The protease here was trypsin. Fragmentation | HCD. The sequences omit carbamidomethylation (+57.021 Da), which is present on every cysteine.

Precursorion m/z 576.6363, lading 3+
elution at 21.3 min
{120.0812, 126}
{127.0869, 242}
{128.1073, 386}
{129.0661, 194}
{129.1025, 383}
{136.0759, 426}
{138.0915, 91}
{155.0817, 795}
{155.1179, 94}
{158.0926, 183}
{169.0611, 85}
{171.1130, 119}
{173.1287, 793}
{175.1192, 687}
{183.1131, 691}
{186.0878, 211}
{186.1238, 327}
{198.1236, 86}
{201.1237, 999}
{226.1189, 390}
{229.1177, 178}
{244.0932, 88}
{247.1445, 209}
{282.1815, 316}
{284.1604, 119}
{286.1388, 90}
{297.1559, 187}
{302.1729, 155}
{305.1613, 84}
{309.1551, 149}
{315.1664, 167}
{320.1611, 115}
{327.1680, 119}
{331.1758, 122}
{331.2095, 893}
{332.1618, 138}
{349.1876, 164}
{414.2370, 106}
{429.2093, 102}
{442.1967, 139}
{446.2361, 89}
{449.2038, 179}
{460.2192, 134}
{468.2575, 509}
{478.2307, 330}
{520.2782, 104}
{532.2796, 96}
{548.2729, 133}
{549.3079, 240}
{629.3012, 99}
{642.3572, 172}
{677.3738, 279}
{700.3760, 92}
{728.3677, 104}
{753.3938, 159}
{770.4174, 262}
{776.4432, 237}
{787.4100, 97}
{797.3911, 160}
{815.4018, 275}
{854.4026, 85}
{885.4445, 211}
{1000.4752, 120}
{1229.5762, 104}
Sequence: TNDRAAVSHVQQVFR - 99%
Formula: C73H118N26O23; Monoisotopic mass: 1726.8863 Da; Error: +0.4 ppm; Explained intensity: 16%; Cleavages seen: 6 of 14; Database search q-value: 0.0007; Precursor neutral mass: 1726.887 Da; Residues the ladder does not order: T1-A6, Q11-F14
Assignments: 175.1192 (y1); 677.3738 (y5); 815.4018 (b8); 776.4432 (y6); 158.0926 (y1-NH3); 797.3911 (b8-H2O); 120.0812 (imm. F); 728.3677 (b7); 629.3012 (b6); 787.4100 (a8); 700.3760 (a7); 305.1613 (y2-NH3)